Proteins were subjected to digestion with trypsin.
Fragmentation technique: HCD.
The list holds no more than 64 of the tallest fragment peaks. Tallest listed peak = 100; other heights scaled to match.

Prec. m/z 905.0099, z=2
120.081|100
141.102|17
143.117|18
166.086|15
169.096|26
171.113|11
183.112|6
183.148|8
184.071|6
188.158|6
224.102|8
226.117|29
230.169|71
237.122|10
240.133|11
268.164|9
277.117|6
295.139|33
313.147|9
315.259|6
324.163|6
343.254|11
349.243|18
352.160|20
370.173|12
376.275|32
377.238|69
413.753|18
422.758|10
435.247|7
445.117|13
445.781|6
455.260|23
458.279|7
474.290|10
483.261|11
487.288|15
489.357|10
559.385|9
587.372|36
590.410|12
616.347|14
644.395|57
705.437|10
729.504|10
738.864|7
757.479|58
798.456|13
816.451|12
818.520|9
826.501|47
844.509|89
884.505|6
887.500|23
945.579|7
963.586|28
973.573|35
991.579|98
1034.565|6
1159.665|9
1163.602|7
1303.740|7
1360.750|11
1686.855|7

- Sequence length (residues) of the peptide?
  16 residues long.

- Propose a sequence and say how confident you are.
  1. (+229.16)-FPIGISFPAGSGLVAF | 0.90

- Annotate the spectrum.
  166.086 -> y1 | 237.122 -> y2 | 377.238 -> b1 | 474.290 -> b2 | 587.372 -> b3 | 644.395 -> b4 | 757.479 -> b5 | 844.509 -> b6 | 991.579 -> b7 | 1159.665 -> b9 | 1360.750 -> b12 | 826.501 -> b6-H2O | 973.573 -> b7-H2O | 349.243 -> a1 | 963.586 -> a7 | 141.102 -> int PA-CO | 143.117 -> int IG-CO | 169.096 -> int PA | 171.113 -> int IG | 226.117 -> int PAG | 268.164 -> int PIG | 313.147 -> int PAGS | 370.173 -> int PAGSG | 120.081 -> immonium F | 230.169 -> tag ion